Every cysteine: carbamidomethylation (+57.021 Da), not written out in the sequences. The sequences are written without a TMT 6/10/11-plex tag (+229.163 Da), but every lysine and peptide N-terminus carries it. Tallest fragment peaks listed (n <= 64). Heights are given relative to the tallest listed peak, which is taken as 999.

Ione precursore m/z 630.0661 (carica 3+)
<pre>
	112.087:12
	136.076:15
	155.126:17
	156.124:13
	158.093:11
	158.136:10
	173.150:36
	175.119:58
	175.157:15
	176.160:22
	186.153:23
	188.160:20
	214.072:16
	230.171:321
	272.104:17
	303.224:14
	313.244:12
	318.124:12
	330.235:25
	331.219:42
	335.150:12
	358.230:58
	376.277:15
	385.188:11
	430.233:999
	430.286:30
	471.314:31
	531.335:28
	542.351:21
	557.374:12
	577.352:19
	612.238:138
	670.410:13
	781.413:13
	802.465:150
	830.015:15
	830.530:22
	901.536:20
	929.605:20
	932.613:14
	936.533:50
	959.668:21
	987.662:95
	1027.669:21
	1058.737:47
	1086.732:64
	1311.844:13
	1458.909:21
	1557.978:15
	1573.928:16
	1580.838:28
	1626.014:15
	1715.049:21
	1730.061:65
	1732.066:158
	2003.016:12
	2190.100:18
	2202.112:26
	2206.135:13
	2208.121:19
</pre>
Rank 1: TVTVKVPQKNS 99%
PTMs: only the fixed ones | Explained intensity: 29% | Bond coverage: 6 of 10 | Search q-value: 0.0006 | Source protein: Aldehyde dehydrogenase, mitochondrial (ALDH2, P05091) | Protein positions: 507-517 | Organism: Homo sapiens | Precursor neutral mass: 1887.176 Da | Order not fixed by the main ion series: V4-K5, P7-Q8, K9-S11
Fragment ions:
ion	m/z
whole tag	230.171
a1	303.224
b1	331.219
b2	430.286
b3	531.335
y3	577.352
y5	802.465
y6	901.536
a5	959.668
b5	987.662
a6	1058.737
b6	1086.732
b8	1311.844
y9	1458.909
y10	1557.978

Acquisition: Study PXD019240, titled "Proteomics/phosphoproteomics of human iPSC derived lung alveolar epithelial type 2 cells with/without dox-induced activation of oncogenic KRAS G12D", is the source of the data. The sample is from Homo sapiens. The sample: strain: iPSC line with NKX2-1 GFP and SFTPC tdTomato reporters; material: iPSC-derived alveolar epithelial type 2 cells; genotype: doxycycline-inducible KRAS G12D in AAVS1; extract: whole proteome; tmt mix: doxycycline vs vehicle. Proteolytic enzyme: trypsin. The mass spectrometer used for acquisition was Q Exactive HF-X. Fragment m/z values are singly charged equivalents where a charge could be assigned, and as recorded otherwise.